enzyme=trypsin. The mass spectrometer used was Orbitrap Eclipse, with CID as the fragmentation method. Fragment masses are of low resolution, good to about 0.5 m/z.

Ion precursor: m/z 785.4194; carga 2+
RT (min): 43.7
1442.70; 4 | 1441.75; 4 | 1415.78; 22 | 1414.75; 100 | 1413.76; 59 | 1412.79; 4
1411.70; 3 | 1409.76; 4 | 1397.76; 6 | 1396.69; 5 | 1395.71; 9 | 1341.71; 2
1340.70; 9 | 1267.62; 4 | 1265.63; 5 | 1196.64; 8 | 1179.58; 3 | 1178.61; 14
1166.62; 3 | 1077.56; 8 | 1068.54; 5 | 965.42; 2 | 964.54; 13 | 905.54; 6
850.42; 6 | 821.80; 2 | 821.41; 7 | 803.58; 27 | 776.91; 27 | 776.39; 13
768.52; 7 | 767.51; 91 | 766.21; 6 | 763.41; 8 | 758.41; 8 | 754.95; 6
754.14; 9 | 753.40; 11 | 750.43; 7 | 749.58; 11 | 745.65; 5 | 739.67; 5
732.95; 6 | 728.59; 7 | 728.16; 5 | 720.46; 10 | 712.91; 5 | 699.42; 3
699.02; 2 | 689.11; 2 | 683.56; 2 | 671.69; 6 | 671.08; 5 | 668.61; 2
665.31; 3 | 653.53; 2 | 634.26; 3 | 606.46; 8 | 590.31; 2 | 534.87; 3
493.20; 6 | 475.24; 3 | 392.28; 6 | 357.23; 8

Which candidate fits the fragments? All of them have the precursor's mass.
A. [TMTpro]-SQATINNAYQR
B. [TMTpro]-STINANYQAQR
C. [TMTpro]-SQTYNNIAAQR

Final answer: B, [TMTpro]-STINANYQAQR. Counting the matched b and y ions gives 4 for A, 14 for B and 6 for C.

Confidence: very strong, 99%
Matched peaks:
  357.23 y(3)-NH3
  392.28 b(1)
  475.24 b(2)-H2O
  493.20 b(2)
  606.46 b(3)
  665.31 y(5)
  720.46 b(4)
  776.39 precursor-H2O²⁺
  850.42 y(7)
  905.54 b(6)
  964.54 y(8)
  965.42 y(8) 13C
  1068.54 b(7)
  1077.56 y(9)
  1178.61 y(10)
  1196.64 b(8)
  1267.62 b(9)
  1395.71 b(10)
  1396.69 b(10) 13C